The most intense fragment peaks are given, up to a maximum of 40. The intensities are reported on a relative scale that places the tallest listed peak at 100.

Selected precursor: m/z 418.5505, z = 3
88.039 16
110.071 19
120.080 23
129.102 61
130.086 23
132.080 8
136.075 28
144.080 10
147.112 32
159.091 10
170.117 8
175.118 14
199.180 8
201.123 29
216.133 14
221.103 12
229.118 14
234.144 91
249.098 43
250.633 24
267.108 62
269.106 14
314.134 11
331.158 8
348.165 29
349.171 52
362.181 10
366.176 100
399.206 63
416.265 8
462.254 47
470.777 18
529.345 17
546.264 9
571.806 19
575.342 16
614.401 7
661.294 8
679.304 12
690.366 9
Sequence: EHVPTDLLDSK (prob. 99%)
PTMs: none | Molecular formula: C54H88N14O20 | Precursor mass error: -0.2 ppm | Explained intensity: 70% | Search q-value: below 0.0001 | Precursor neutral mass: 1252.630 Da
Peak annotations:
88.039  imm. D
110.071  imm. H
129.102  y1-H2O
130.086  y1-NH3
147.112  y1
201.123  DL-CO internal
216.133  y2-H2O
229.118  DL internal
234.144  y2
249.098  b2-H2O
267.108  b2
314.134  PTD internal
331.158  y3-H2O
348.165  b3-H2O
349.171  y3
366.176  b3
462.254  y4
546.264  b5-H2O
575.342  y5
661.294  b6-H2O
679.304  b6
690.366  y6

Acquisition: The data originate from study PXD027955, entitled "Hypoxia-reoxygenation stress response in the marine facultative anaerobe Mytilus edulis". Organism of origin: Mytilus edulis. The sample: material: digestive gland mitochondria; extract: phosphoprotein enrichment; treatment: hypoxia-reoxygenation (10 min anoxia, 15 min reoxygenation). Cleavage enzyme: trypsin. Spectrometer: Q Exactive.